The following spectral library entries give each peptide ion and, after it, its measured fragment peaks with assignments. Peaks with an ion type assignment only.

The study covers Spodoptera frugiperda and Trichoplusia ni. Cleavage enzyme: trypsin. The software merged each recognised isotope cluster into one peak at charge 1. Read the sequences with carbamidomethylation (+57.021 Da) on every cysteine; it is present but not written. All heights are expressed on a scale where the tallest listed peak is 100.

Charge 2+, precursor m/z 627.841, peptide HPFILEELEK
1117.609  100% y9
1108.574  5% b9
1090.550  28% b9-H2O
1020.562  64% y8
961.522  20% b8-H2O
873.492  47% y7
866.438  16% b7
848.429  35% b7-H2O
760.408  28% y6
737.410  4% b6
719.387  6% b6-H2O
647.324  6% y5
518.283  11% y4
471.299  7% internal PFIL
389.242  7% y3
372.176  5% internal LEE
364.177  24% b3-H2O
358.212  16% internal PFI
276.156  5% y2
258.145  20% y2-H2O
245.128  21% internal PF
235.119  55% b2
217.132  10% internal PF-CO
147.113  30% y1
130.086  19% y1-NH3
129.103  20% y1-H2O
120.081  17% imm. F
Match probability: 0.99